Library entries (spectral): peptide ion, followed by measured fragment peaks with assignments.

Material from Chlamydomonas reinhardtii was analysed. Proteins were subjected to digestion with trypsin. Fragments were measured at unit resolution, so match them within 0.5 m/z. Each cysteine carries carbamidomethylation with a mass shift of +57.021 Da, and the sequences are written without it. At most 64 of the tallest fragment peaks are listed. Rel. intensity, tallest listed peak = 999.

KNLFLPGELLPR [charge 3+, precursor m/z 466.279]
249.70	78	?
272.14	257	y2
273.11	33	?
284.15	86	?
305.28	30	?
308.53	32	?
338.24	31	b3-18
357.27	77	b6^2
376.91	29	?
382.33	93	y7-18^2
385.29	504	y3
386.30	128	y3 M+1
391.20	999	y7^2
391.88	504	?
397.24	59	?
405.42	39	?
414.36	70	?
436.20	50	?
436.92	29	?
442.08	30	?
448.01	193	y8^2
448.78	45	?
449.51	33	?
450.37	556	b8^2
451.31	32	?
453.46	30	?
454.64	44	?
456.59	32	?
457.49	77	?
460.09	50	?
493.02	124	?
498.34	417	y4
499.33	99	y4 M+1
503.30	132	b4
504.39	38	b4 M+1
507.01	524	b9^2
507.93	49	?
510.25	42	?
517.84	125	?
530.07	37	?
544.09	27	?
549.57	45	?
563.51	255	b10^2
564.43	40	?
570.43	43	?
576.06	125	?
576.72	60	?
598.65	32	?
599.61	38	?
600.51	33	?
605.36	29	?
616.37	796	b5
617.37	294	b5 M+1
618.44	44	?
627.37	54	y5
684.46	122	y6
685.41	37	y6 M+1
718.48	94	?
770.42	43	b7
771.43	35	?
781.47	74	y7
782.53	32	y7 M+1
899.52	92	b8
900.56	67	b8 M+1
Reliability: 99%

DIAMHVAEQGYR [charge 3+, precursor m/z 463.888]
156.15	15	?
183.12	13	?
201.09	260	a2
202.14	33	?
229.09	153	b2
262.17	15	?
300.23	19	?
317.39	11	?
326.81	17	?
338.27	11	?
355.46	14	?
365.32	57	?
370.01	29	?
370.93	13	?
372.62	13	?
395.17	53	y3
396.29	14	y3 M+1
425.26	17	?
432.45	10	?
434.18	48	b8^2
441.31	19	?
446.13	13	?
446.85	10	?
452.16	47	?
454.12	12	?
455.30	91	?
456.20	13	?
457.43	16	?
480.33	28	y8^2
489.35	17	?
498.43	43	b9^2
515.84	13	?
523.26	32	y4
526.80	13	?
531.07	14	?
545.97	89	y9^2
547.18	24	?
547.97	17	?
572.55	45	?
573.40	24	?
581.28	999	y10^2
582.02	825	?
588.91	25	?
643.16	12	?
652.37	26	y5
Reliability: 99%

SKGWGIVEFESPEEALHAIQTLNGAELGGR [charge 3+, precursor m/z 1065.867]
700.43	289	?
701.34	157	?
773.54	85	y8
815.47	120	?
816.54	77	?
886.54	57	y9
925.93	78	?
928.58	75	?
929.66	72	?
930.71	88	?
948.96	190	b17^2
950.13	56	?
971.25	75	?
980.45	999	?
981.25	668	?
984.71	151	b18^2
987.64	97	y10
988.68	113	y19^2
1015.26	83	?
1032.28	145	y20^2 or b19-18^2
1033.32	65	?
1038.77	67	?
1040.99	63	?
1041.66	92	?
1047.34	56	?
1048.21	58	?
1053.63	71	?
1097.36	56	?
1098.65	232	y11-17
1099.65	59	y11-17 M+1
1113.05	163	?
1115.75	154	y11
1116.62	149	?
1128.68	64	?
1129.74	92	?
1144.97	84	?
1166.89	89	?
1170.37	168	y22^2
1201.80	82	?
1212.28	74	b22^2
1226.44	63	?
1228.74	138	y12
1229.72	107	y12 M+1
1230.71	82	?
1234.88	235	y23^2
1259.70	63	?
1260.66	73	?
1261.62	58	?
1269.40	67	b23^2
1284.45	277	y24^2
1285.25	140	?
1299.82	129	y13
1300.87	75	y13 M+1
1315.72	56	?
1340.91	75	y25^2
1369.46	179	y26^2
1370.35	74	?
1429.79	73	b13-17
1430.81	102	?
1431.85	58	?
1436.80	74	y14
1454.41	60	b27^2
1463.18	61	?
1491.02	121	y28^2
Reliability: 99%

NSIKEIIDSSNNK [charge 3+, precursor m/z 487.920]
175.12	36	?
260.17	27	?
304.17	73	?
313.41	43	?
332.74	56	?
345.23	46	?
371.24	128	?
376.59	39	?
380.20	27	?
385.91	64	?
389.34	45	?
390.95	61	?
399.88	122	b7^2
404.45	32	?
413.41	57	?
414.49	28	?
430.68	31	?
431.68	63	?
432.44	51	?
438.83	44	?
441.14	34	?
442.32	95	?
443.56	82	?
447.38	52	?
448.49	55	?
453.38	58	?
454.29	29	?
456.39	44	?
457.33	64	?
458.06	51	?
462.27	55	y4
469.50	78	?
470.32	182	?
474.18	32	?
475.63	135	?
476.38	228	?
478.54	999	?
479.44	248	?
481.38	42	?
503.23	36	?
511.52	40	?
514.30	27	?
532.30	34	?
545.21	27	?
549.29	69	y5
564.13	29	?
565.39	27	?
574.55	83	y10^2
594.30	43	?
622.08	37	?
631.09	149	y11^2
632.25	91	?
664.32	229	y6
665.36	92	y6 M+1
668.45	29	?
670.37	175	?
671.39	71	?
674.23	27	?
675.03	54	?
679.47	32	?
685.40	138	b6
686.42	81	b6 M+1
731.44	69	?
741.32	58	?
Reliability: 99%

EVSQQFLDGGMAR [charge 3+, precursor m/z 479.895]
173.15	89	?
201.16	77	a2
227.23	17	?
246.17	39	y2
303.73	40	y6^2
314.26	18	?
351.26	22	?
360.28	57	?
375.60	16	?
377.20	20	y3
379.45	48	?
407.88	62	?
413.68	42	?
416.87	112	b7^2
417.83	16	?
426.38	20	?
434.04	49	?
444.18	27	b4
451.17	20	?
458.79	36	?
461.24	19	?
462.23	38	?
464.42	19	?
465.17	45	?
468.08	110	?
468.78	35	?
470.27	32	?
471.00	47	?
473.39	27	?
474.32	17	?
491.28	74	y5
492.25	19	y5 M+1
502.98	26	?
504.09	18	?
504.93	19	?
522.13	18	?
531.43	16	?
546.37	35	?
561.55	17	?
568.99	200	?
571.56	18	?
572.40	35	b5
573.33	23	?
588.30	48	?
595.26	16	?
601.31	28	?
605.14	17	?
606.28	136	y6
607.26	46	y6 M+1
618.47	17	?
620.00	999	?
621.18	16	?
624.52	45	?
632.34	17	?
644.28	33	?
645.38	24	?
667.90	22	?
701.36	42	?
702.39	21	?
719.40	78	?
720.31	31	?
731.49	42	?
732.53	22	?
757.47	19	?
Reliability: 99%